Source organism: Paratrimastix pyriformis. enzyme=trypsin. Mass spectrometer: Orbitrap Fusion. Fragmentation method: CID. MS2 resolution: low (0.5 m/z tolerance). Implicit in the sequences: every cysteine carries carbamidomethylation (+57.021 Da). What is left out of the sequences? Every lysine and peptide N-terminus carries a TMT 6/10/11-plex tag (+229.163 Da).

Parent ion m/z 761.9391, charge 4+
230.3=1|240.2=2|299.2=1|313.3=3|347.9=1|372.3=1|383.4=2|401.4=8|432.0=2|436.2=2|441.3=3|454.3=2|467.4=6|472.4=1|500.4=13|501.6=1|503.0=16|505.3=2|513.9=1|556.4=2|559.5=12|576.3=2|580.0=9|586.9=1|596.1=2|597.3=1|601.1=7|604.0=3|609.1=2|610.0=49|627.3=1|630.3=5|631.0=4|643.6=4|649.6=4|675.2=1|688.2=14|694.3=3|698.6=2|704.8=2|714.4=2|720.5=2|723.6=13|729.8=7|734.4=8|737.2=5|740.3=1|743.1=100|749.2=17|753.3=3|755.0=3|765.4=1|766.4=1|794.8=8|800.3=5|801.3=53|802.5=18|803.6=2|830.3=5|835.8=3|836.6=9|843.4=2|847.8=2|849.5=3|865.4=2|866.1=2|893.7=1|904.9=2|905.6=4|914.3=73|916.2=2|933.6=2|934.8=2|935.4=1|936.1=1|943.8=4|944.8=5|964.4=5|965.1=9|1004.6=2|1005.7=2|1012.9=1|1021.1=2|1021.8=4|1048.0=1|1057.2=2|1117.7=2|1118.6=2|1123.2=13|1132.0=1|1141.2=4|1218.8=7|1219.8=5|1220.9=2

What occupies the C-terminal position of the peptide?
Lysine (K)

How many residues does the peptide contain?
25 residues long.

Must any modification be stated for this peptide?
No reportable modification.

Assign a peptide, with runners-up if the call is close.
AAQPPAPAALTPAAAAADTKPQAEK
Confidence in the match: 99%
Close rivals: none in contention

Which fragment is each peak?
801.3 [y5] | 401.4 [y5++] | 580.0 [y6++ +K] | 688.2 [y8++ +DT] | 723.6 [y9++ +A] | 794.8 [y11++ +AA] | 830.3 [y12++ +A] | 914.3 [y14++ +PA] | 500.4 [b3 +AAQ] | 1004.6 [b9] | 503.0 [b9++] | 1117.7 [b10 +L] | 1218.8 [b11 +T] | 720.5 [b14-H2O++] | 559.5 [b10++ or y3-NH3] | 610.0 [y14+++ or b11++] | 501.6 [b3 iso1] | 802.5 [y5 iso1] | 1005.7 [b9 iso1] | 1118.6 [b10 iso1] | 1219.8 [b11 iso1]

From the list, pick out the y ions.
y5, y6, y8, y9, y11, y12 and y14.